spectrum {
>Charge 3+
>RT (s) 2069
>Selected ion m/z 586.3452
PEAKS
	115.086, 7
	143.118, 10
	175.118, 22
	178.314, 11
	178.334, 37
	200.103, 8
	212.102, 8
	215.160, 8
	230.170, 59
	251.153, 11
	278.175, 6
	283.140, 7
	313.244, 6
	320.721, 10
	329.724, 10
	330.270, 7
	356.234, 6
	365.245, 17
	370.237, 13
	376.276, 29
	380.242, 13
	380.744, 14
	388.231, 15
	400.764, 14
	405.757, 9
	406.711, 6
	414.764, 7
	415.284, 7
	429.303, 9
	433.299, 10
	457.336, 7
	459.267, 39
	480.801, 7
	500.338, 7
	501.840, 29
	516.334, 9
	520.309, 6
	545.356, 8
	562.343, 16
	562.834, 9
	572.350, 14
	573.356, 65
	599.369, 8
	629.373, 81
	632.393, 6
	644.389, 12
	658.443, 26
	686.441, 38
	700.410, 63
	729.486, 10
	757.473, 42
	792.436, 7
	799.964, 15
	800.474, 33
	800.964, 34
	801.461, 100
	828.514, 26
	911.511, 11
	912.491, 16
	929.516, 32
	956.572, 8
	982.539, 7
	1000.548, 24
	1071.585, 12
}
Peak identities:
m/z 175.118: y1 +R
m/z 388.231: y4 +AAA
m/z 459.267: y5 +A
m/z 572.350: y6 +I
m/z 629.373: y7 +G
m/z 700.410: y8 +A
m/z 801.461: y9 +T
m/z 929.516: y10 +Q
m/z 1000.548: y11 +A
m/z 1071.585: y12 +A
m/z 415.284: b2 +K[TMT6plex]G
m/z 516.334: b3 +T
m/z 573.356: b4 +G
m/z 686.441: b5 +I
m/z 757.473: b6 +A
m/z 828.514: b7 +A
m/z 414.764: b7^2
m/z 956.572: b8 +Q
m/z 911.511: y10-18
m/z 912.491: y10-17
m/z 982.539: y11-18
m/z 278.175: b4-18^2
m/z 370.237: b6-18^2
m/z 405.757: b7-18^2
m/z 520.309: b9-18^2
m/z 330.270: a1
m/z 658.443: a5
m/z 729.486: a6
m/z 200.103: AQ internal
m/z 230.170: tag ion
First choice: K[TMT6plex]GTGIAAQTAGIAAAAR (near certain, 99%)
Modified residues: a TMT 6/10/11-plex tag on K1
Chemical formula: C72[13C]4H134N23[15N]O23
Calculated monoisotopic mass: 1756.0158 Da
Mass error: -1.2 ppm
Matched intensity: 64%
Organism: Homo sapiens
Measured neutral mass: 1756.014 Da
Order not fixed by the main ion series: K1-G2

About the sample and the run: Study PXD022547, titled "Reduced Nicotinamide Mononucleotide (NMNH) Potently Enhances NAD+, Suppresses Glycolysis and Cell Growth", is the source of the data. The sample comes from Homo sapiens. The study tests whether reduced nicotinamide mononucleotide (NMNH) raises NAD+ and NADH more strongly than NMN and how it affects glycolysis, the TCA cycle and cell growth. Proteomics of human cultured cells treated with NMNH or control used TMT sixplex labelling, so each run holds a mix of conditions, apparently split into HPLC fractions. Recorded for this sample: material: cultured cells. Proteins were subjected to digestion with trypsin. Instrument: Orbitrap Fusion Lumos; fragmentation: HCD.